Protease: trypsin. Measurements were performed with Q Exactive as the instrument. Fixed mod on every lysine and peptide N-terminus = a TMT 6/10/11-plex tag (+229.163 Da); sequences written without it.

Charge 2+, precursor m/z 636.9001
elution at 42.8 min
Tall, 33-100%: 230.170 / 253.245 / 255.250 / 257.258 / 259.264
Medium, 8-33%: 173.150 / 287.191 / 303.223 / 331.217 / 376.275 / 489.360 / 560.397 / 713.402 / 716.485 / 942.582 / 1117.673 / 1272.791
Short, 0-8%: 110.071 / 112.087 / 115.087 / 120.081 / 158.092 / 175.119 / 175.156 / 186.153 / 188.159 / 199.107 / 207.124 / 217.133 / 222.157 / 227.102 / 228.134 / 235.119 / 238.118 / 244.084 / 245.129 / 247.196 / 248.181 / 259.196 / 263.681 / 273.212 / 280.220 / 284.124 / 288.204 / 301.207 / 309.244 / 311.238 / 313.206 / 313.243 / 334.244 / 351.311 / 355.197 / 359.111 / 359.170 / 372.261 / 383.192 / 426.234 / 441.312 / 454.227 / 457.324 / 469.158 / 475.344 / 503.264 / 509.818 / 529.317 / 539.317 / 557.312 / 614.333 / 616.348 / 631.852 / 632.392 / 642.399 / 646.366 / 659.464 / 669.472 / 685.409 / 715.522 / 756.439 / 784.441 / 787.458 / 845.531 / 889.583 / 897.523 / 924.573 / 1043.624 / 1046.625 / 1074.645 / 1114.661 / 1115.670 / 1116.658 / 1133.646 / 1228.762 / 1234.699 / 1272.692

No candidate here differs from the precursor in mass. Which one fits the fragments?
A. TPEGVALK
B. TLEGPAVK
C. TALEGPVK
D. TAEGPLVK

It's A: TPEGVALK. Count the b and y ions that match: 13 for A, 5 for B, 5 for C and 5 for D.

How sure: very strong
Assignments: 376.275 y1, 489.360 y2, 560.397 y3, 659.464 y4, 716.485 y5, 845.531 y6, 942.582 y7, 331.217 b1, 557.312 b3, 614.333 b4, 713.402 b5, 784.441 b6, 897.523 b7, 924.573 y7-H2O, 303.223 a1, 529.317 a3, 685.409 a5, 756.439 a6, 1272.791 precursor, 228.134 int(GVA), 284.124 int(PEG), 383.192 int(PEGV), 454.227 int(PEGVA), 230.170 cleaved tag